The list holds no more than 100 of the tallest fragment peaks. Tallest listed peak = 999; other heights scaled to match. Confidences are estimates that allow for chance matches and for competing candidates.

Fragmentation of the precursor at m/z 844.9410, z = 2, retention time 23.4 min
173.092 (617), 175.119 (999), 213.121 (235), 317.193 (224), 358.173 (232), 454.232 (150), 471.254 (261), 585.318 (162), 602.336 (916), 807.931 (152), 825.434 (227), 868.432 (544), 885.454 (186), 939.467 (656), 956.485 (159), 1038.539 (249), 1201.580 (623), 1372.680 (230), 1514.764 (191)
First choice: TAANLYVAPADREAAR
Confidence: 0.99
Modified residues: none
Molecular formula: C72H117N23O24
Matched intensity: 80%
Cleavages seen: 8 of 15
Precursor neutral mass: 1687.867 Da
Residues whose order the peaks leave open: T1-A2, A3-N4, Y6-V7, P9-D11, R12-E13
Marked peaks: 175.119 (y1), 602.336 (y5), 939.467 (y9-17), 173.092 (b2), 868.432 (y8-17), 471.254 (b5), 1038.539 (y10-17), 358.173 (b4), 1372.680 (b13), 317.193 (y3), 1514.764 (b15), 885.454 (y8), 956.485 (y9), 454.232 (b5-17)

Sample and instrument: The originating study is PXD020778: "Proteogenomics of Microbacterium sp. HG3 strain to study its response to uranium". Source organism: Microbacterium sp. The sample: strain: HG3. Proteins were digested with trypsin. Instrument of acquisition: Q Exactive HF.